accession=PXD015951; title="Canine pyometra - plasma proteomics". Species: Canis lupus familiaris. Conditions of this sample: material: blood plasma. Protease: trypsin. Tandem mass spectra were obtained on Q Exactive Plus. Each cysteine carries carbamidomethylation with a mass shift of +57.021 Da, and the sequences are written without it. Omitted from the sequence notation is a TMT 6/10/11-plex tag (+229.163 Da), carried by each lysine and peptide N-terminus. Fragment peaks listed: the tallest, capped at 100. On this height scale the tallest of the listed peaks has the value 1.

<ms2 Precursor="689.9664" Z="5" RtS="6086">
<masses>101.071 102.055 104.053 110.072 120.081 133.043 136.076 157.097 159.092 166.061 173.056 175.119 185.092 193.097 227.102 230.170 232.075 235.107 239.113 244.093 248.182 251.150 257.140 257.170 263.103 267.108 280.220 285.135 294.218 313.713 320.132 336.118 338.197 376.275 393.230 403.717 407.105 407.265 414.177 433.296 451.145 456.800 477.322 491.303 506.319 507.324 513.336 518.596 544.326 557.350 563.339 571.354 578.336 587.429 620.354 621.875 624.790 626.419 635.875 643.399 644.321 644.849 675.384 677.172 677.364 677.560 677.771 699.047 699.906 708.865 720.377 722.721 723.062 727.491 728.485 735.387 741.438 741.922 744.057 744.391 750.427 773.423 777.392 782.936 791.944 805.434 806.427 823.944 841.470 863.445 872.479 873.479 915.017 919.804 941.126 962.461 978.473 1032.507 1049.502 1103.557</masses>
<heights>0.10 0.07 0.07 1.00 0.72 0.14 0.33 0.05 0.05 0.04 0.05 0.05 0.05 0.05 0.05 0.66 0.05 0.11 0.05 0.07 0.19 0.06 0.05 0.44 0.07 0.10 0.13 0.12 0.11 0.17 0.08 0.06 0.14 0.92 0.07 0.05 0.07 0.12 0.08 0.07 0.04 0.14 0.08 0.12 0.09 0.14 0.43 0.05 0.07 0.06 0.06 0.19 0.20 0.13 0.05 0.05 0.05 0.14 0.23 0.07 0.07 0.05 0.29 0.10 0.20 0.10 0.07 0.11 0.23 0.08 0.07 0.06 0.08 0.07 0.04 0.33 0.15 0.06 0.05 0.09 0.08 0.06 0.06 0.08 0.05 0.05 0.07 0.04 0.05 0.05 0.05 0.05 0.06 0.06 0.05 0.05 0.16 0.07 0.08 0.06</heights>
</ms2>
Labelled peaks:
376.275,y1
513.336,y2
257.170,y2(2+)
626.419,y3
313.713,y3(2+)
741.438,y4
872.479,y5
1032.507,y6
1103.557,y7
708.865,y10(2+)
777.392,y11(2+)
518.596,y11(3+)
587.429,b1
294.218,b1(2+)
407.265,b3(2+)
456.800,b4(2+)
507.324,b5(2+)
571.354,b6(2+)
635.875,b7(2+)
699.906,b8(2+)
773.423,b9(2+)
823.944,b10(2+)
873.479,b11(2+)
677.364,b13(3+)
720.377,b14(3+)
744.057,b15(3+)
805.434,b17(3+)
227.102,int(PE)
232.075,int(AC)
239.113,int(HE-CO)
251.150,int(LH)
257.140,int(FH-CO)
267.108,int(HE)
285.135,int(FH)
407.105,int(CMD)
414.177,int(FHE)
101.071,Q immonium
102.055,E immonium
104.053,M immonium
110.072,H immonium
120.081,F immonium
133.043,C(cam) immonium
230.170,intact tag
744.391,b15(3+) M+1
Peptide: KPEVTQEQM[+15.9949]TVFHEALACMDLHK, probability 99%
Molecular formula: C142[13C]12H248N35[15N]3O44S3
Mass error: +4.2 ppm
Share of listed intensity explained: 62%
Cleavages seen: 21 of 22
Order not fixed by the main ion series: P2-E3